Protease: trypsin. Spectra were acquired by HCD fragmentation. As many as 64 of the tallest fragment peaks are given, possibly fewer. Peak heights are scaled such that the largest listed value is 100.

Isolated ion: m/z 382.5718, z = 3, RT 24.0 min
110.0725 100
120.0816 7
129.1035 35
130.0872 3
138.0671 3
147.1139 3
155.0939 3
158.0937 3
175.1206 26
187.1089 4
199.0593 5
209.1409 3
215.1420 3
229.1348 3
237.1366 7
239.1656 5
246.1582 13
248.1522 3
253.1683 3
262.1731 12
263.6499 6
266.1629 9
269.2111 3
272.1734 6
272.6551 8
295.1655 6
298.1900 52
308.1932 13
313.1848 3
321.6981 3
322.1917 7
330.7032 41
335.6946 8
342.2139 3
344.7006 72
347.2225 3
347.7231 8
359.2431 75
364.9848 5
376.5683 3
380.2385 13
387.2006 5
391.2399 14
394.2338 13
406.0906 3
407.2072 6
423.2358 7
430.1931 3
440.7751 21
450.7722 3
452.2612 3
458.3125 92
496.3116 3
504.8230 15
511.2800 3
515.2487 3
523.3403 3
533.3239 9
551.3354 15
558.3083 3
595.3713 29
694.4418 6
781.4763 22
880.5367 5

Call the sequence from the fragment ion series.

The precursor, m/z 382.5718 with charge state 3+, has neutral mass 1144.694 Da.

y-ion series, C-terminus onward, starting at 19.018 (water plus a proton):
y1 175.1206: +156.1028 = R
y2 246.1582: +71.0376 = A
y3 359.2431: +113.0849 = L/I
y4 458.3125: +99.0694 = V
y5 595.3713: +137.0588 = H
y6 694.4418: +99.0705 = V
y7 781.4763: +87.0345 = S
y8 880.5367: +99.0604 = V
MH+ minus the last y ion: 265.16 = a gap (could be H + K, in either order)

b-ion series, N-terminus onward, starting at 1.007 (a proton):
b2 266.1629: +265.1556 = a gap (could be H + K, in either order)
b(n) 452.2612: +186.0983 = a gap (could be W, or S + V, in either order)
b(n) 551.3354: +99.0742 = V

Result: <gap 265.1556>VSVHVLAR, incomplete where a mass is shown. Read L as L or I.

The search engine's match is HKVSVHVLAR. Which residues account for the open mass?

- HK: calculated 265.154, observed 265.1556
Its calculated mass is 1144.683 Da, and the precursor gives 1144.694.

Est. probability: 0.99
Annotation: 110.07 is Imm-H | 158.09 is y1-NH3 | 175.12 is y1 | 187.11 is int VS | 209.14 is int VH-CO | 237.14 is int VH | 246.16 is y2 | 248.15 is b2-H2O | 266.16 is b2 | 298.19 is y5++ | 335.69 is b6-H2O++ | 342.21 is y3-NH3 | 344.70 is b6++ | 347.22 is b3-H2O | 347.72 is y6++ | 359.24 is y3 | 376.57 is precursor-H2O+++ | 391.24 is y7++ | 394.23 is b7++ | 423.24 is int VSVH | 440.78 is y8++ | 452.26 is b4 | 458.31 is y4 | 496.31 is y9-NH3++ | 504.82 is y9++ | 523.34 is a5 | 533.32 is b5-H2O | 551.34 is b5 | 595.37 is y5 | 694.44 is y6 | 781.48 is y7 | 880.54 is y8